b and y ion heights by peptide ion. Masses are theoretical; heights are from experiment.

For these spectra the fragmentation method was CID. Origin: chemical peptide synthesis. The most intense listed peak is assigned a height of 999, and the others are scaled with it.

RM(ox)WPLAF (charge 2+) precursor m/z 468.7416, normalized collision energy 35
-----
MZ=166.086, abundance=490, annotation=y1
MZ=237.123, abundance=300, annotation=y2
MZ=294.142, abundance=30, annotation=b4(2+)
MZ=304.144, abundance=90, annotation=b2
MZ=350.207, abundance=10, annotation=y3
MZ=350.684, abundance=80, annotation=b5(2+)
MZ=386.202, abundance=609, annotation=b6(2+)
MZ=447.260, abundance=410, annotation=y4
MZ=490.223, abundance=170, annotation=b3
MZ=633.340, abundance=30, annotation=y5
MZ=700.360, abundance=509, annotation=b5
MZ=771.397, abundance=999, annotation=b6
-----

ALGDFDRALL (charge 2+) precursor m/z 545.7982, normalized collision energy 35
-----
MZ=185.128, abundance=240, annotation=b2
MZ=242.150, abundance=60, annotation=b3
MZ=245.186, abundance=60, annotation=y2
MZ=316.223, abundance=100, annotation=y3
MZ=357.177, abundance=280, annotation=b4
MZ=367.713, abundance=60, annotation=y6(2+)
MZ=388.190, abundance=30, annotation=b7(2+)
MZ=423.709, abundance=30, annotation=b8(2+)
MZ=453.738, abundance=160, annotation=y8(2+)
MZ=472.324, abundance=70, annotation=y4
MZ=480.251, abundance=999, annotation=b9(2+)
MZ=504.245, abundance=230, annotation=b5
MZ=510.280, abundance=130, annotation=y9(2+)
MZ=587.351, abundance=470, annotation=y5
MZ=619.272, abundance=20, annotation=b6
MZ=734.420, abundance=480, annotation=y6
MZ=775.373, abundance=240, annotation=b7
MZ=846.410, abundance=80, annotation=b8
MZ=849.446, abundance=120, annotation=y7
MZ=906.468, abundance=959, annotation=y8
MZ=959.495, abundance=130, annotation=b9
-----

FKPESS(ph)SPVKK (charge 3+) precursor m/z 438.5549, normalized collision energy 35
-----
MZ=147.113, abundance=20, annotation=y1
MZ=236.168, abundance=40, annotation=y4(2+)
MZ=275.208, abundance=10, annotation=y2
MZ=276.171, abundance=210, annotation=b2
MZ=295.153, abundance=20, annotation=b5(2+)
MZ=363.183, abundance=10, annotation=y6(2+)
MZ=373.223, abundance=20, annotation=b3
MZ=422.168, abundance=40, annotation=b7(2+)
MZ=471.329, abundance=270, annotation=y4
MZ=502.266, abundance=50, annotation=b4
MZ=520.228, abundance=999, annotation=b9(2+)
MZ=583.794, abundance=50, annotation=y10(2+)
MZ=589.298, abundance=10, annotation=b5
MZ=812.391, abundance=20, annotation=y7
-----

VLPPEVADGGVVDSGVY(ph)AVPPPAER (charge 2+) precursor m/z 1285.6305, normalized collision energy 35
-----
MZ=472.251, abundance=20, annotation=y4
MZ=569.304, abundance=40, annotation=y5
MZ=666.357, abundance=999, annotation=y6
MZ=706.413, abundance=10, annotation=b7
MZ=765.425, abundance=30, annotation=y7
MZ=821.440, abundance=10, annotation=b8
MZ=836.462, abundance=20, annotation=y8
MZ=1034.552, abundance=30, annotation=b11
MZ=1079.492, abundance=40, annotation=y9
MZ=1131.028, abundance=30, annotation=y22(2+)
MZ=1133.620, abundance=20, annotation=b12
MZ=1179.554, abundance=170, annotation=y23(2+)
MZ=1235.582, abundance=20, annotation=y11
MZ=1248.647, abundance=20, annotation=b13
MZ=1322.614, abundance=70, annotation=y12
MZ=1437.641, abundance=50, annotation=y13
MZ=1491.769, abundance=20, annotation=b16
MZ=1536.709, abundance=40, annotation=y14
MZ=1692.799, abundance=180, annotation=y16
MZ=1749.821, abundance=60, annotation=y17
MZ=1805.836, abundance=10, annotation=b18
MZ=1864.848, abundance=10, annotation=y18
MZ=1904.904, abundance=310, annotation=b19
MZ=1935.885, abundance=10, annotation=y19
-----

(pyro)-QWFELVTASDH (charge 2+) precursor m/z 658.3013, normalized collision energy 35
-----
MZ=271.104, abundance=40, annotation=y2
MZ=298.119, abundance=10, annotation=b2
MZ=358.136, abundance=240, annotation=y3
MZ=429.173, abundance=230, annotation=y4
MZ=445.187, abundance=60, annotation=b3
MZ=509.746, abundance=70, annotation=y9(2+)
MZ=530.221, abundance=999, annotation=y5
MZ=574.230, abundance=240, annotation=b4
MZ=602.785, abundance=50, annotation=y10(2+)
MZ=629.289, abundance=410, annotation=y6
MZ=687.314, abundance=360, annotation=b5
MZ=742.373, abundance=190, annotation=y7
MZ=786.382, abundance=799, annotation=b6
MZ=871.416, abundance=90, annotation=y8
MZ=887.430, abundance=210, annotation=b7
MZ=958.467, abundance=100, annotation=b8
MZ=1018.484, abundance=20, annotation=y9
MZ=1045.499, abundance=50, annotation=b9
-----

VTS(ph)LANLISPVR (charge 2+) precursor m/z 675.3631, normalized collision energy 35
-----
MZ=201.123, abundance=10, annotation=b2
MZ=274.187, abundance=10, annotation=y2
MZ=368.122, abundance=30, annotation=b3
MZ=371.240, abundance=210, annotation=y3
MZ=458.272, abundance=999, annotation=y4
MZ=481.206, abundance=30, annotation=b4
MZ=491.806, abundance=10, annotation=y9(2+)
MZ=552.243, abundance=50, annotation=b5
MZ=571.356, abundance=360, annotation=y5
MZ=575.305, abundance=20, annotation=y10(2+)
MZ=625.829, abundance=370, annotation=y11(2+)
MZ=666.286, abundance=180, annotation=b6
MZ=684.440, abundance=150, annotation=y6
MZ=779.370, abundance=60, annotation=b7
MZ=798.483, abundance=200, annotation=y7
MZ=869.520, abundance=160, annotation=y8
MZ=892.454, abundance=90, annotation=b8
MZ=979.486, abundance=20, annotation=b9
MZ=982.604, abundance=20, annotation=y9
MZ=1149.603, abundance=30, annotation=y10
-----

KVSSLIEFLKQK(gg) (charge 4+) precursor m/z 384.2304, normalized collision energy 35
-----
MZ=114.589, abundance=10, annotation=b2(2+)
MZ=195.111, abundance=30, annotation=y2(2+)
MZ=201.621, abundance=40, annotation=b4(2+)
MZ=228.171, abundance=20, annotation=b2
MZ=258.163, abundance=70, annotation=b5(2+)
MZ=259.158, abundance=80, annotation=y3(2+)
MZ=259.825, abundance=50, annotation=y5(3+)
MZ=261.156, abundance=90, annotation=y1
MZ=302.840, abundance=150, annotation=y6(3+)
MZ=315.203, abundance=450, annotation=b3
MZ=315.700, abundance=190, annotation=y4(2+)
MZ=340.534, abundance=649, annotation=y7(3+)
MZ=378.229, abundance=20, annotation=y8(3+)
MZ=389.214, abundance=100, annotation=y2
MZ=402.235, abundance=140, annotation=b4
MZ=425.255, abundance=20, annotation=b11(3+)
MZ=436.250, abundance=50, annotation=y10(3+)
MZ=452.761, abundance=50, annotation=b8(2+)
MZ=453.756, abundance=769, annotation=y6(2+)
MZ=469.273, abundance=20, annotation=y11(3+)
MZ=510.298, abundance=759, annotation=y7(2+)
MZ=515.319, abundance=999, annotation=b5
MZ=517.309, abundance=240, annotation=y3
MZ=566.840, abundance=20, annotation=y8(2+)
MZ=573.350, abundance=60, annotation=b10(2+)
MZ=628.403, abundance=150, annotation=b6
MZ=630.393, abundance=70, annotation=y4
MZ=653.872, abundance=10, annotation=y10(2+)
MZ=757.445, abundance=20, annotation=b7
MZ=777.462, abundance=30, annotation=y5
-----